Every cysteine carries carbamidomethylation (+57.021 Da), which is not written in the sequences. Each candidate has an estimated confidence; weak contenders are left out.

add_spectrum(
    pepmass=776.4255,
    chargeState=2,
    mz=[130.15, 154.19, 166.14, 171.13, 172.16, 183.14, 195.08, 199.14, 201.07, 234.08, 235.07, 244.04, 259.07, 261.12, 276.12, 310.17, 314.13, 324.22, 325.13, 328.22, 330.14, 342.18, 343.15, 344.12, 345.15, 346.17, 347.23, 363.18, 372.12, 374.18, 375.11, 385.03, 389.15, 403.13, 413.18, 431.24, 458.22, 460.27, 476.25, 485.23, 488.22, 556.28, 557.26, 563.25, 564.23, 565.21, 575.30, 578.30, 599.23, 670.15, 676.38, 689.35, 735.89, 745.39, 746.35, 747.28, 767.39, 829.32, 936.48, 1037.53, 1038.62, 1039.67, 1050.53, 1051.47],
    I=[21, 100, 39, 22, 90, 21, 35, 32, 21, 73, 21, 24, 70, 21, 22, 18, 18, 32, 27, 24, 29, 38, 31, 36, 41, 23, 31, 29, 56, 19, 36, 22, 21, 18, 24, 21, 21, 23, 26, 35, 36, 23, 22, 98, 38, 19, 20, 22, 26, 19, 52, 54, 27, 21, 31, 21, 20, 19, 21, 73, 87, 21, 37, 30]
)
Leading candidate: QM(ox)LINFLISLESK
Estimated confidence: 99%
Other candidates: -
Cleavages seen: 9 of 12
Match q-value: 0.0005
From protein: Phospholipase/Carboxylesterase (Tery_2641, Q111I8)
Location: 80-92
Taxon: Trichodesmium erythraeum
Residues the ladder does not order: Q1-M2, F6-L7, S12-K13
Labelled peaks:
y5	563.25
y2	234.08
b2-NH3	259.07
b3-NH3	372.12
y6	676.38
y5 M+1	564.23
y9	1050.53
b4-NH3	485.23
y9 M+1	1051.47
y3	363.18
y4	476.25
b5-NH3	599.23
b2	276.12
y8	936.48
b3	389.15
y4-H2O	458.22
b6-H2O	745.39
precursor-H2O^2+	767.39

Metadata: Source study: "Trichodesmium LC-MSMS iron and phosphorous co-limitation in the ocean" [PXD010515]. Material from Trichodesmium erythraeum IMS101 was analysed. Recorded for this sample: strain: IMS101. Digestion: trypsin. Instrument of acquisition: Orbitrap Fusion. Expect fragment mass errors of up to 0.5 m/z.